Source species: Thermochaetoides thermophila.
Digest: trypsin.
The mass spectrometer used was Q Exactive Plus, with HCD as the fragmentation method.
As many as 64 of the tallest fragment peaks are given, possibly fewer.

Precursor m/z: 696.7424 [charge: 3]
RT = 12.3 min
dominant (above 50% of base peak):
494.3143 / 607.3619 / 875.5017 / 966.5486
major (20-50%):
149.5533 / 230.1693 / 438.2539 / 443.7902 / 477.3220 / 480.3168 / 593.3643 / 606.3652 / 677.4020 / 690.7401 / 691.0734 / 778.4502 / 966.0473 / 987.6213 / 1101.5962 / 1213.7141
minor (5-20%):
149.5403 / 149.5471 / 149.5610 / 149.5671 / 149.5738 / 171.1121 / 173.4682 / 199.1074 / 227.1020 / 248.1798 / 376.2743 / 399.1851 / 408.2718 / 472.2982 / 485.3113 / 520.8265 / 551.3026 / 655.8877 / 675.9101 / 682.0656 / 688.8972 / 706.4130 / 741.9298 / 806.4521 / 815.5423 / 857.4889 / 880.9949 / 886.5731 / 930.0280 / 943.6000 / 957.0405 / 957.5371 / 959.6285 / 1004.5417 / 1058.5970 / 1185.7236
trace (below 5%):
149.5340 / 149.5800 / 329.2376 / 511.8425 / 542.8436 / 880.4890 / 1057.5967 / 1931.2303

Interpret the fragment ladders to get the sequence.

The precursor, m/z 696.7424 with charge state 3+, has neutral mass 2087.205 Da.

Reading the y ions from the C-terminus, with water plus a proton (19.018) as the start:
y1 376.2743: +357.2565 = K(+229.16)
y2 477.3220: +101.0477 = T
y3 606.3652: +129.0432 = E
y4 677.4020: +71.0368 = A
y5 778.4502: +101.0482 = T
y6 875.5017: +97.0515 = P
y7 1004.5417: +129.0400 = E
y8 1101.5962: +97.0545 = P
Subtracting the last y ion from MH+: 986.62 = a stretch of undetermined residues

b series read N-terminus first; origin at a proton (1.007):
b1 329.2376: +328.2303 = V with the terminal +229.16
b3 815.5423: +486.3047 = possibly E + K(+229.16)
b4 886.5731: +71.0308 = A
b5 987.6213: +101.0482 = T
b7 1213.7141: +226.0928 = possibly E + P

Together the steps give [+229.1629]-V[486.3047 Da]ATPEPTAETK[+229.1629], with each open stretch written as its mass.

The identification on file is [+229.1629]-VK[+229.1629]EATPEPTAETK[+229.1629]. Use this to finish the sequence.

K[+229.1629]E accounts for the 486.3047 gap (calc. 486.300).
Its calculated mass is 2087.208 Da, and the precursor gives 2087.205.

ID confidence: 0.99
Annotated peaks:
376.2743: y1+
477.3220: y2+
606.3652: y3+
677.4020: y4+
778.4502: y5+
875.5017: y6+
438.2539: y6++
1004.5417: y7+
1101.5962: y8+
551.3026: y8++
880.4890: y12++
329.2376: b1+
815.5423: b3+
408.2718: b3++
886.5731: b4+
443.7902: b4++
987.6213: b5+
494.3143: b5++
542.8436: b6++
1213.7141: b7+
607.3619: b7++
655.8877: b8++
706.4130: b9++
741.9298: b10++
806.4521: b11++
857.4889: y6-H2O+
485.3113: b5-H2O++
959.6285: a5+
1185.7236: a7+
690.7401: p-H2O+++
171.1121: TP-CO internal
199.1074: TP internal
227.1020: PE internal
399.1851: EATP internal
230.1693: whole tag
691.0734: p-H2O+++ iso1
880.9949: y12++ iso1